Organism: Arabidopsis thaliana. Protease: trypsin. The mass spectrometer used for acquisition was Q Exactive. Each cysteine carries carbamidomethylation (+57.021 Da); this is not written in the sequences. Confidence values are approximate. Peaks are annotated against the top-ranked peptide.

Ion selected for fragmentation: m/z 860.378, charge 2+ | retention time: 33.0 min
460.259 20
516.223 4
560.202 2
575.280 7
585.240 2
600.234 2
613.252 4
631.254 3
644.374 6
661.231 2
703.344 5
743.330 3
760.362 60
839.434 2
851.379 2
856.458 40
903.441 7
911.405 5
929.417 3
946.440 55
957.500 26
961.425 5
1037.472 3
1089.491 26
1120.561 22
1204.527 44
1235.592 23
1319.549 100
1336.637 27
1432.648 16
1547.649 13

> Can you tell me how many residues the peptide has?
A total of 15 residues.

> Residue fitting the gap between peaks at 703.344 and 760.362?
The two peaks differ by 57.018; this matches glycine (G), residue mass 57.021.

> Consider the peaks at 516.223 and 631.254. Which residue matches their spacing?
The observed gap, 115.031, agrees with the residue mass of aspartate (D), 115.027.

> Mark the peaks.
* 1319.549 = y11+
* 760.362 = y7+
* 946.440 = y8+
* 1204.527 = y10+
* 1089.491 = y9+
* 460.259 = y4+
* 1432.648 = y12+
* 1547.649 = y13+
* 575.280 = y5+
* 703.344 = y6+
* 613.252 = b6-H2O+
* 516.223 = b5+
* 743.330 = y7-NH3+
* 631.254 = b6+
* 929.417 = y8-NH3+
* 851.379 = precursor-H2O++
* 560.202 = internal DDE[Methyl]W

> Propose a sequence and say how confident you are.
ATDIDDE[Methyl]WGQDGVER
Match confidence: 90%

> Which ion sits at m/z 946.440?
The peak at m/z 946.440 belongs to y8+, i.e. the last 8 residues (WGQDGVER), charge 1+.

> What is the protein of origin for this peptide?
Probable plastid-lipid-associated protein 1, chloroplastic (PAP1, O81439), residues 56 to 70; it is shared, with other genes numbering 2.

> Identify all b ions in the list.
b5 and b6.

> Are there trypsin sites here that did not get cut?
No missed cleavages.